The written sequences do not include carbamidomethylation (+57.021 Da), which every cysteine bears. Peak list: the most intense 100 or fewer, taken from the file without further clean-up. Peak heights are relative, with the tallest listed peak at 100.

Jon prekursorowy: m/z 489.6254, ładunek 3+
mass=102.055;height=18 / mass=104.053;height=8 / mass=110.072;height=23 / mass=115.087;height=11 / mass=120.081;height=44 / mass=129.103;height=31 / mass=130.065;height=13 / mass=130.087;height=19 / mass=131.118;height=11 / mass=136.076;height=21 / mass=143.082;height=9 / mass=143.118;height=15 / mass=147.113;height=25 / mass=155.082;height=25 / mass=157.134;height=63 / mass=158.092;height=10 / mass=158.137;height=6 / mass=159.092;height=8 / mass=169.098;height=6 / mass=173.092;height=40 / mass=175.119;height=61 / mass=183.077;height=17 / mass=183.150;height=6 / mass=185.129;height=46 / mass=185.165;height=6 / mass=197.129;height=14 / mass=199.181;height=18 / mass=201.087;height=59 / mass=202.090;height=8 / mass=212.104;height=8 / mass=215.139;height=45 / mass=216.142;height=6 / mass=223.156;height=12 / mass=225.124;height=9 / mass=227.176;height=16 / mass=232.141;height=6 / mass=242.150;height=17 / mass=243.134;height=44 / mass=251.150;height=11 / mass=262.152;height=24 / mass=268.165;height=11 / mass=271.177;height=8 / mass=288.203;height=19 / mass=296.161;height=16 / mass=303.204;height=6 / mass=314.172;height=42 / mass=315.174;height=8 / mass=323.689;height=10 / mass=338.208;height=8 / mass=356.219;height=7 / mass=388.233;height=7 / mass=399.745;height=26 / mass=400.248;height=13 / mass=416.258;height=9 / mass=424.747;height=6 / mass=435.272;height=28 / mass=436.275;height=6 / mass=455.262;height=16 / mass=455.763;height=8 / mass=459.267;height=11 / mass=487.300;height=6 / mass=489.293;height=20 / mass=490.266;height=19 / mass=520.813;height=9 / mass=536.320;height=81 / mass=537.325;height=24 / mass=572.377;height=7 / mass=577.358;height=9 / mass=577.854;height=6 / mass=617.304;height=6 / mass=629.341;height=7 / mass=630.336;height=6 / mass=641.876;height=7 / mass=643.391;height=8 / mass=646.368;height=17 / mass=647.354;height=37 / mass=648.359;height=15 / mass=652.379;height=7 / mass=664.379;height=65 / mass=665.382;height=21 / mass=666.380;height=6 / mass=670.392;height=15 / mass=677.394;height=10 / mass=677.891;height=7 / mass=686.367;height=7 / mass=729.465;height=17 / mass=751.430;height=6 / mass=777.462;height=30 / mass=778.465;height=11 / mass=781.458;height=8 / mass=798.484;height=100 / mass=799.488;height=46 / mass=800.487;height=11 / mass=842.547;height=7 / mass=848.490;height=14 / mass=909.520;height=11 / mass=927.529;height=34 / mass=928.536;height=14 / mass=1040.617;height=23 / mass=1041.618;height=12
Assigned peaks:
ion	m/z
y7	798.484
a2	157.134
y7 13C	799.488
b2	185.129
b3	314.172
y8	927.529
y1-H2O	129.103
y7++	399.745
y1	147.113
y9	1040.617
y1-NH3	130.087
imm(E)	102.055
y8-H2O++	455.262
b3-H2O	296.161
y8 13C	928.536
y7++ 13C	400.248
y9 13C	1041.618
y8-H2O	909.520
y7 13C2	800.487
y12++	677.394
y9++	520.813
y10++	577.358
b3 13C	315.174
y7-NH3	781.458
int. ELL-H2O	338.208
y8-H2O++ 13C	455.763
y11++	641.876
int. ELL	356.219
y12++ 13C	677.891
b12-NH3++	652.379
a2 13C	158.137
y3	303.204
Best hit: IAELLEPERIGVK (0.99)
Modified residues: none
Precursor mass error: +2.7 ppm
Matched intensity: 36%
Bonds covered: 8 of 12
From protein: Methionine synthase (metH, A0ABY6I2M6)
Residues: 1129-1141
Taxon: Streptomyces peucetius
Residues whose order the peaks leave open: P7-I10, G11-V12

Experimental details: organism=Streptomyces peucetius subsp. caesius. The protein sample was treated with trypsin for digestion. Data were collected with HCD fragmentation on Q Exactive HF.